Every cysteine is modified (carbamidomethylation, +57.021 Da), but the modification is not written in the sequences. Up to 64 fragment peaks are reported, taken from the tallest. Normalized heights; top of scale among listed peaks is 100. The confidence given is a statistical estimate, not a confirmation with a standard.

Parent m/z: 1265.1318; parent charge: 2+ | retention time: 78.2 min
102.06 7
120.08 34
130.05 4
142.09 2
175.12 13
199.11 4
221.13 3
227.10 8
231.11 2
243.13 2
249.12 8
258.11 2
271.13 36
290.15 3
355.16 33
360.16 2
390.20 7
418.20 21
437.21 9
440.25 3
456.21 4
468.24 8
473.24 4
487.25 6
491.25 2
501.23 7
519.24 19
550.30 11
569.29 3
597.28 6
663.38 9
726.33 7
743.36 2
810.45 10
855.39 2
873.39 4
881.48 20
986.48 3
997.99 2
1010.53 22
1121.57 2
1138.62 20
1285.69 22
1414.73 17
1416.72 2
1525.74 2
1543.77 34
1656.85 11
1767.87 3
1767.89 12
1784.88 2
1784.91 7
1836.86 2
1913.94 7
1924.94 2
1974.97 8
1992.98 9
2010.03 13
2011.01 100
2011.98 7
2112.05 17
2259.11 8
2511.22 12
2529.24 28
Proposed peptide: [Formyl]-IEFTPEQIEEFKEAFLLFDR
Confidence: very likely
Alternative assignments: none close
Molecular formula: C119H173N25O36; Calculated monoisotopic mass: 2528.2475 Da; Share of listed intensity explained: 88%; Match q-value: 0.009; Source protein: Myosin light chain 3 (Myl3, P09542); Organism: Mus musculus; Observed mass: 2528.249 Da
Assignments:
- 102.06: E immonium
- 120.08: F immonium
- 142.09: b1+
- 175.12: y1+
- 199.11: internal TP
- 221.13: internal FT-CO
- 227.10: internal PE
- 231.11: internal FT-H2O
- 243.13: a2+
- 249.12: internal FT
- 258.11: internal EQ
- 271.13: b2+
- 290.15: y2+
- 355.16: internal PEQ
- 390.20: a3+
- 418.20: b3+
- 437.21: y3+
- 456.21: internal TPEQ
- 468.24: internal PEQI
- 491.25: a4+
- 501.23: b4-H2O+
- 519.24: b4+
- 550.30: y4+
- 597.28: internal PEQIE
- 663.38: y5+
- 726.33: internal PEQIEE
- 810.45: y6+
- 855.39: b7-H2O+
- 873.39: b7+
- 881.48: y7+
- 986.48: b8+
- 1010.53: y8+
- 1138.62: y9+
- 1285.69: y10+
- 1414.73: y11+
- 1543.77: y12+
- 1656.85: y13+
- 1767.89: y14-NH3+
- 1784.91: y14+
- 1913.94: y15+
- 1992.98: y16-H2O+
- 2011.01: y16+
- 2112.05: y17+
- 2259.11: y18+
- 2529.24: p+

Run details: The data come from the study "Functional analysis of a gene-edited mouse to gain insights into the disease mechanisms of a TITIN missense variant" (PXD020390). The sample analysed here came from Mus musculus. Sample conditions: material: heart. The peptides result from digestion with trypsin. Tandem mass spectra were obtained on Q Exactive.